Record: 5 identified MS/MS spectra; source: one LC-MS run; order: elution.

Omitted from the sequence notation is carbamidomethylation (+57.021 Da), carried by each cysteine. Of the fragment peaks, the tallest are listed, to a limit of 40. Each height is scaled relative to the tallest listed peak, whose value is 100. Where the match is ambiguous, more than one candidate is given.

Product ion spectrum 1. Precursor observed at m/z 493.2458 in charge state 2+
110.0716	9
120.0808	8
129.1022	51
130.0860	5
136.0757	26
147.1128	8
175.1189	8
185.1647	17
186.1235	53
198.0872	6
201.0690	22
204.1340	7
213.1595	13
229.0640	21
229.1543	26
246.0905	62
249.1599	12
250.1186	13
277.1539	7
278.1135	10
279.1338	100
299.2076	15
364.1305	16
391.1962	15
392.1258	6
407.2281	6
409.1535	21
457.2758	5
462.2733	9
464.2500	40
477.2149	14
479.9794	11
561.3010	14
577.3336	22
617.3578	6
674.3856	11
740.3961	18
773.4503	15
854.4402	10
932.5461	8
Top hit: MNYLGKPY, 0.99
Backbone bonds with an ion: 6 of 7; Order not shown by the fragments: P7-Y8
Assigned peaks:
| m/z | ion |
|---|---|
| 136.08 | immonium Y |
| 186.12 | internal-GK |
| 229.06 | b2-NH3+ |
| 246.09 | b2+ |
| 249.16 | internal-YL-CO |
| 250.12 | internal-NY-CO |
| 277.15 | internal-YL |
| 278.11 | internal-NY |
| 279.13 | y2+ |
| 299.21 | internal-LGK |
| 391.20 | internal-NYL |
| 392.13 | b3-NH3+ |
| 407.23 | y3+ |
| 409.15 | b3+ |
| 462.27 | internal-YLGK |
| 464.25 | y4+ |
| 577.33 | y5+ |
| 740.40 | y6+ |
| 854.44 | y7+ |

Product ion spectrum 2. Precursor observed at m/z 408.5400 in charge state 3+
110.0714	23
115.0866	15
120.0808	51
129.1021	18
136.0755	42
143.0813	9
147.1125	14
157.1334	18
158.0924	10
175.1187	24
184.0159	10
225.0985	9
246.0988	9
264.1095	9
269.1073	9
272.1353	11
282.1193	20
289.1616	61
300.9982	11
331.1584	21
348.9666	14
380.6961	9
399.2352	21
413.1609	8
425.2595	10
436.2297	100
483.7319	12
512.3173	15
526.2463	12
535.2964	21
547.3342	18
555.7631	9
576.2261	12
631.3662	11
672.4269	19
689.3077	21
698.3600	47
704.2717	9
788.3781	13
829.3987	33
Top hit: LGSHMYVFGGR, 0.99
Backbone bonds with an ion: 8 of 10; Order not shown by the fragments: G2-S3
Assigned peaks:
| m/z | ion |
|---|---|
| 110.07 | immonium H |
| 120.08 | immonium F |
| 136.08 | immonium Y |
| 158.09 | y1-NH3+ |
| 175.12 | y1+ |
| 225.10 | internal-SH |
| 264.11 | internal-GSH-H2O |
| 269.11 | internal-HM |
| 272.14 | y3-NH3+ |
| 282.12 | internal-GSH |
| 289.16 | y3+ |
| 413.16 | internal-GSHM |
| 436.23 | y4+ |
| 483.73 | y8++ |
| 526.25 | b5+ |
| 535.30 | y5+ |
| 555.76 | y10++ |
| 689.31 | b6+ |
| 698.36 | y6+ |
| 788.38 | b7+ |
| 829.40 | y7+ |

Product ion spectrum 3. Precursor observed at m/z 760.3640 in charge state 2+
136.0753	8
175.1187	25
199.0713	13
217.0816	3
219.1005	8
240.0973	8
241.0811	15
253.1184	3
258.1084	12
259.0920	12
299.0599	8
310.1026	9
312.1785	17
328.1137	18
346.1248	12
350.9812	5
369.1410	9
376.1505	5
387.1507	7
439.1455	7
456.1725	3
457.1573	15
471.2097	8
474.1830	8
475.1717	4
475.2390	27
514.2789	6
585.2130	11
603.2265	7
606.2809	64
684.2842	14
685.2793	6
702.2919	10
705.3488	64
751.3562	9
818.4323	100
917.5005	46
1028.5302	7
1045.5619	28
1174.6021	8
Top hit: ESEEQVLVMYHR, 0.99
Backbone bonds with an ion: 10 of 11; Order not shown by the fragments: E1-S2
Assigned peaks:
| m/z | ion |
|---|---|
| 136.08 | immonium Y |
| 175.12 | y1+ |
| 199.07 | b2-H2O+ |
| 217.08 | b2+ |
| 240.10 | internal-EQ-H2O |
| 241.08 | internal-EE-H2O |
| 258.11 | internal-EQ |
| 259.09 | internal-EE |
| 312.18 | y2+ |
| 328.11 | b3-H2O+ |
| 346.12 | b3+ |
| 369.14 | internal-EEQ-H2O |
| 387.15 | internal-EEQ |
| 457.16 | b4-H2O+ |
| 474.18 | internal-SEEQ |
| 475.17 | b4+ |
| 475.24 | y3+ |
| 585.21 | b5-H2O+ |
| 603.23 | b5+ |
| 606.28 | y4+ |
| 684.28 | b6-H2O+ |
| 702.29 | b6+ |
| 705.35 | y5+ |
| 751.36 | p-H2O++ |
| 818.43 | y6+ |
| 917.50 | y7+ |
| 1028.53 | y8-NH3+ |
| 1045.56 | y8+ |
| 1174.60 | y9+ |

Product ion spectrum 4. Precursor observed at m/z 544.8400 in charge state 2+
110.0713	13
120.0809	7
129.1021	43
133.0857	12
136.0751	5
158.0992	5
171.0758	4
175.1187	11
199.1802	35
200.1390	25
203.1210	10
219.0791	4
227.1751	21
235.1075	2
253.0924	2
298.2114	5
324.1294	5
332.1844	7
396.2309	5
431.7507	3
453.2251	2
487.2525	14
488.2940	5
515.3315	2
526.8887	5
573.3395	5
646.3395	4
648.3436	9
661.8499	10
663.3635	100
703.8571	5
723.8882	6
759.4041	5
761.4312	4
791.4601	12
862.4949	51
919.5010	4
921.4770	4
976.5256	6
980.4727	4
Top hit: LIAKPIMFR, 0.90
Backbone bonds with an ion: 6 of 8; Order not shown by the fragments: P5-I6, M7-F8
Assigned peaks:
| m/z | ion |
|---|---|
| 120.08 | immonium F |
| 175.12 | y1+ |
| 199.18 | a2+ |
| 200.14 | internal-AK |
| 227.18 | b2+ |
| 298.21 | b3+ |
| 332.18 | y5++ |
| 396.23 | y6++ |
| 431.75 | y7++ |
| 453.23 | y3+ |
| 488.29 | y8++ |
| 646.34 | y5-NH3+ |
| 663.36 | y5+ |
| 791.46 | y6+ |
| 862.49 | y7+ |

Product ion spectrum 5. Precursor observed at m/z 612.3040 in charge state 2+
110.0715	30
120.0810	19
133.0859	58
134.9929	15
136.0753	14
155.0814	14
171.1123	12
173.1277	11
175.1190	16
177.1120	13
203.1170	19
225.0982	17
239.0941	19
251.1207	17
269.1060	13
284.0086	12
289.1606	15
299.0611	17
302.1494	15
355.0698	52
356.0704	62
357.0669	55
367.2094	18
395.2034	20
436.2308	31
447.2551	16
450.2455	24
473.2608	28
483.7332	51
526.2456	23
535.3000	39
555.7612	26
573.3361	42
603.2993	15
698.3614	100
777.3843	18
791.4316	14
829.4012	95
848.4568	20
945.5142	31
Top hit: LGSHMYVFGGR, 0.99
Backbone bonds with an ion: 9 of 10; Order not shown by the fragments: none
Assigned peaks:
| m/z | ion |
|---|---|
| 110.07 | immonium H |
| 120.08 | immonium F |
| 136.08 | immonium Y |
| 171.11 | b2+ |
| 175.12 | y1+ |
| 225.10 | internal-SH |
| 269.11 | internal-HM |
| 289.16 | y3+ |
| 367.21 | a4+ |
| 395.20 | b4+ |
| 436.23 | y4+ |
| 483.73 | y8++ |
| 526.25 | b5+ |
| 535.30 | y5+ |
| 555.76 | y10++ |
| 603.30 | p-H2O++ |
| 698.36 | y6+ |
| 829.40 | y7+ |

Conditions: Source species: Homo sapiens. Fragmentation: HCD.